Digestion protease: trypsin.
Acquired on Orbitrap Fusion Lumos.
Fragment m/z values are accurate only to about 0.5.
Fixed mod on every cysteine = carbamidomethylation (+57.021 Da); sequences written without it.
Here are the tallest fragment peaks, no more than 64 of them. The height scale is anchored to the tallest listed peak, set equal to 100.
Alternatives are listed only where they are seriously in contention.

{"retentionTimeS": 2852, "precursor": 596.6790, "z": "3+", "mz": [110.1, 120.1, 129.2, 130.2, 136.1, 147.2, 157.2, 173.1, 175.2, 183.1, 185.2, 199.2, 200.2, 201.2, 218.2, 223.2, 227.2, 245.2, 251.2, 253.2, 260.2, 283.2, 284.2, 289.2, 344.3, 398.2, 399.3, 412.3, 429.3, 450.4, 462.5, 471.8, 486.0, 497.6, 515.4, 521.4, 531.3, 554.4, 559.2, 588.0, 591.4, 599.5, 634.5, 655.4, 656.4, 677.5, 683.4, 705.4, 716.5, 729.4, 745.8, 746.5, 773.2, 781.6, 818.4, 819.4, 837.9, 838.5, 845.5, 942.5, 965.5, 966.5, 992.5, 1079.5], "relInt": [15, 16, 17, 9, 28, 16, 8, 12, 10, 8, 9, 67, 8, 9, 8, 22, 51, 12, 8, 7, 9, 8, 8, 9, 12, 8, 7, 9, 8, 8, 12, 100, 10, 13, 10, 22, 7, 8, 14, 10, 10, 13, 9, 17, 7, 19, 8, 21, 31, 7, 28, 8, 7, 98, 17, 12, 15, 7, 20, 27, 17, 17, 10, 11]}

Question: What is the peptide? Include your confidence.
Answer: LLAHRPPNALNTTLTR
Confidence: 99%

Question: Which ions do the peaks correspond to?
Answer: 175.2 (y1), 705.4 (y6), 818.4 (y7), 677.5 (y12^2), 745.8 (y13^2), 781.6 (y14^2), 837.9 (y15^2), 559.2 (y15^3), 227.2 (b2), 218.2 (b4^2), 450.4 (b8^2), 486.0 (b9^2), 157.2 (y1-H2O), 199.2 (a2), 591.4 (y5 or b5), 599.5 (y11^2 or b11^2), 110.1 (Imm-H)

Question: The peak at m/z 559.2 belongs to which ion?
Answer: It is y15^3 at m/z 559.2: the last 15 residues (LAHRPPNALNTTLTR), charge 3+.